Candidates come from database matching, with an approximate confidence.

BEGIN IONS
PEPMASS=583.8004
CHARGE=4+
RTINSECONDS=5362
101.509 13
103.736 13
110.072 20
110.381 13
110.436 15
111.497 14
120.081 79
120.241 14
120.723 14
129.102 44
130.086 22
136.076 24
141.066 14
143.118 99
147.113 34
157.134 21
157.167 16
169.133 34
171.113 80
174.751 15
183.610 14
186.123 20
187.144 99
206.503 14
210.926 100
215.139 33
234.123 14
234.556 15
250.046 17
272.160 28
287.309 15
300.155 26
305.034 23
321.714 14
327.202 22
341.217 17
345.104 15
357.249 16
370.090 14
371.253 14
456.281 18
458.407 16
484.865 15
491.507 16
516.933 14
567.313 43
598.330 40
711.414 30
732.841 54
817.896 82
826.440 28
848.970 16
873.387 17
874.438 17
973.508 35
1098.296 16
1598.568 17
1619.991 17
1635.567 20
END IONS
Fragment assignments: 110.072 immonium H | 120.081 immonium F | 129.102 y1-H2O | 130.086 y1-NH3 | 147.113 y1 | 187.144 a2 | 215.139 b2 | 272.160 b3 | 300.155 internal GIE | 345.104 internal DDN | 567.313 b6-H2O | 598.330 y6 | 711.414 y7 | 732.841 y13^2 | 817.896 y15^2 | 826.440 y8 | 874.438 y16^2 | 973.508 y9
Likeliest peptide: TLGIEAIGIDDNFFDLGGHSLK 90%
Mods: none; Calculated mass: 2331.1747 Da; Error: -0.9 ppm; Intensity explained: 45%; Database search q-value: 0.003; Taxon: Bacillus subtilis; Stretches of unproven order: T1-L2, I4-A6, G8-I9, D10-F13, G17-L21

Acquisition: The biological material was derived from Bacillus subtilis subsp. subtilis str. 168. Whole-cell crosslinking mass spectrometry maps protein-protein interactions in Bacillus subtilis. Cells were crosslinked in suspension with the cleavable crosslinker DSSO, lysed, and this dataset covers the cell debris (insoluble) proteome, digested, enriched and fractionated by strong cation exchange and peptide size exclusion chromatography. Interactions were used to validate AlphaFold-Multimer structural models. Conditions of this sample: strain: 168; material: cell debris (insoluble fraction); treatment: in-cell crosslinking with DSSO; fraction: SCX 2, SEC 7. Cleaved with trypsin. Which instrument? Q Exactive HF.